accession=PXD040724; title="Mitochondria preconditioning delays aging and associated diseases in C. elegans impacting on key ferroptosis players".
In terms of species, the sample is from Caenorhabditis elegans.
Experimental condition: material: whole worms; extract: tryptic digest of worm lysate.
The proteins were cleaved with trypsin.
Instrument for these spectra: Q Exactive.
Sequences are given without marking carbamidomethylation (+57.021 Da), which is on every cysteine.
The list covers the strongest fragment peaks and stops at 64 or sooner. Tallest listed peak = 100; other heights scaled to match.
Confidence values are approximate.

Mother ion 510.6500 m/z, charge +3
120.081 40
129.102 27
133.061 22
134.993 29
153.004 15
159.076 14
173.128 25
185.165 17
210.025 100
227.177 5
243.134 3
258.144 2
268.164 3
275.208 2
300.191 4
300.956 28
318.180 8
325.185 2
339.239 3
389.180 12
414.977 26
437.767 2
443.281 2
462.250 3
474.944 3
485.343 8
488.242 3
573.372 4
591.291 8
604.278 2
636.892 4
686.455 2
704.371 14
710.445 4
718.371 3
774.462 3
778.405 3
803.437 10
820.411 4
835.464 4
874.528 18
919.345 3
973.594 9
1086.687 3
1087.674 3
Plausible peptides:
* TGVSVLVSTLNIAKK (confidence 0.90)
PTMs: none; Chemical formula: C68H124N18O21; Monoisotopic mass: 1528.9188 Da; Error: +6.1 ppm; Cleavages seen: 8 of 14; From protein: Fatty acid synthase (fasn-1, P91871); Organism: Caenorhabditis elegans; Residues the ladder does not order: T1-G2, S4-V5, S8-T9, N11-A13
Explained peaks:
120.081 40 (?)
129.102 27 (y1-H2O)
133.061 22 (?)
134.993 29 (?)
153.004 15 (?)
159.076 14 (b2)
173.128 25 (?)
185.165 17 (?)
210.025 100 (?)
227.177 5 (?)
243.134 3 (?)
258.144 2 (b3)
268.164 3 (?)
275.208 2 (y2)
300.191 4 (?)
300.956 28 (?)
318.180 8 (?)
325.185 2 (?)
339.239 3 (?)
389.180 12 (?)
414.977 26 (?)
437.767 2 (y8++)
443.281 2 (?)
462.250 3 (?)
474.944 3 (?)
485.343 8 (?)
488.242 3 (?)
573.372 4 (y5)
591.291 8 (?)
604.278 2 (?)
636.892 4 (y12++)
686.455 2 (y6)
704.371 14 (?)
710.445 4 (?)
718.371 3 (?)
774.462 3 (?)
778.405 3 (?)
803.437 10 (?)
820.411 4 (?)
835.464 4 (?)
874.528 18 (y8)
919.345 3 (?)
973.594 9 (y9)
1086.687 3 (y10)
1087.674 3 (?)